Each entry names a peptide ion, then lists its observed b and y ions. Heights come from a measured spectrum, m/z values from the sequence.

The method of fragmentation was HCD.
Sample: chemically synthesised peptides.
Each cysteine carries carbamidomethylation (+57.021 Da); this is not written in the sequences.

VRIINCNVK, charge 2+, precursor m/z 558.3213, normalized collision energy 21
147.1128 609 y1
246.1812 285 y2
256.1768 82 b2
435.7343 412 b7 2+
482.3449 238 b4
485.2686 390 b8 2+
520.2548 106 y4
596.3879 97 b5
747.3818 82 y6
860.4658 144 y7
870.4614 492 b7
969.5298 999 b8

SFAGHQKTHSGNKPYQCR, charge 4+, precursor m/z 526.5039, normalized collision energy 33
235.1077 276 b2
362.1658 140 y5 2+
426.2133 38 y6 2+
449.8789 55 y11 3+
463.2082 73 y3
555.2615 187 y9 2+
580.9498 211 y14 3+
599.9569 358 y15 3+
623.6359 999 y16 3+
623.7909 85 y10 2+
626.2715 100 y4
628.2838 44 b6
672.6588 42 y17 3+
674.3148 83 y11 2+
690.8420 90 b13 2+
723.3243 495 y5
738.3622 110 y12 2+
802.3915 126 y13 2+

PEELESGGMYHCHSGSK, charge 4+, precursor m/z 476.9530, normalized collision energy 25
147.1128 13 y1
227.1026 84 b2
291.1663 9 y3
338.1476 9 y6 2+
356.1452 281 b3
369.4884 15 y9 3+
378.1983 50 y4
388.4955 116 y10 3+
406.6770 94 y7 2+
407.5027 196 y11 3+
436.5134 375 y12 3+
469.2293 575 b4
488.2087 218 y8 2+
515.2573 25 y5
553.7289 132 y9 2+
582.2397 379 y10 2+
598.2719 298 b5
610.7504 738 y11 2+
654.2664 999 y12 2+
675.2879 58 y6
685.3039 29 b6
718.7877 42 y13 2+
799.3469 37 b8
812.3468 41 y7
975.4101 15 y8

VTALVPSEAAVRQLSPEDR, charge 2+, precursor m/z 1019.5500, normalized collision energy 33
175.1190 999 y1
201.1234 21 b2
272.1605 200 b3
290.1459 529 y2
385.2445 646 b4
484.3130 108 b5
516.2413 182 y4
603.2733 104 y5
621.3335 454 y11 2+
716.3574 80 y6
777.8972 488 y14 2+
827.4314 135 y15 2+
844.4159 94 y7
883.9734 89 y16 2+
919.4919 72 y17 2+
970.0158 79 y18 2+
1194.6841 69 b12
1522.8588 36 b15
1554.7871 102 y14
1748.9541 88 b17
1863.9811 153 b18

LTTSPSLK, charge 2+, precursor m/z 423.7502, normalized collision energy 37
147.1128 615 y1
215.1390 334 b2
260.1969 226 y2
266.1605 106 y5 2+
347.2289 231 y3
367.2082 105 y7 2+
444.2816 999 y4
531.3137 442 y5
632.3614 648 y6
733.4091 570 y7

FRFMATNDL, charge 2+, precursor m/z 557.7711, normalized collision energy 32
132.1019 438 y1
247.1288 332 y2
304.1768 225 b2
451.2452 96 b3
582.2857 564 b4
653.3228 712 b5
754.3705 354 b6
868.4134 589 b7
983.4404 999 b8